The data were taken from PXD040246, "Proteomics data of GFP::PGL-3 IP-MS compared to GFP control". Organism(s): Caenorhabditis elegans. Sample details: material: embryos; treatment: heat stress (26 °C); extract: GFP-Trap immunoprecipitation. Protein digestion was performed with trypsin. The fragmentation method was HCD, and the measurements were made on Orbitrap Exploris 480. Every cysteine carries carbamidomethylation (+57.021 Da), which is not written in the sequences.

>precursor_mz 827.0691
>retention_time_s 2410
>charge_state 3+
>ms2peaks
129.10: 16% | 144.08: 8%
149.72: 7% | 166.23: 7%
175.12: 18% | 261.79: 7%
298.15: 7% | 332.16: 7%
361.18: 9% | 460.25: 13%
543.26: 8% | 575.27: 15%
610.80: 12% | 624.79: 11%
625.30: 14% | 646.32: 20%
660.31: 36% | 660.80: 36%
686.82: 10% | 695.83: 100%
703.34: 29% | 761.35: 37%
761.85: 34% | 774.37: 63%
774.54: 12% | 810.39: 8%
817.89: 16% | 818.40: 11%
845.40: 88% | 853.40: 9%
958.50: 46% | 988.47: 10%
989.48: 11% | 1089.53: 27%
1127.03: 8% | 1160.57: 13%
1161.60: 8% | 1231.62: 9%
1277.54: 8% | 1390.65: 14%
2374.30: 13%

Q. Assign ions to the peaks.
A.
y1 +R 175.12
y3 +AD 361.18
y4 +V 460.25
y5 +D 575.27
y6 +Q 703.34
y7 +A 774.37
y8 +A 845.40
y9 +L 958.50
y10 +M 1089.53
y11 +A 1160.57
y12 +A 1231.62
b9 988.47
b10^2+ +P 543.26
b11^2+ +Y 624.79
b12^2+ +A 660.31
b13 +A 1390.65
b13^2+ 695.83
b14^2+ +M 761.35
b15^2+ +L 817.89
b16^2+ +A 853.40
b13-18^2+ 686.82
internal PYA 332.16
b11^2+ iso1 625.30
b9 iso1 989.48

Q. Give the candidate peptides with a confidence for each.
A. VKADRDESSPYAAMLAAQDVADR
Assignment confidence: 0.98

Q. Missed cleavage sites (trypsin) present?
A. Yes, 2: after K2 and R5.

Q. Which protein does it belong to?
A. Small ribosomal subunit protein uS11 (rps-14, P48150), residues 63 to 85.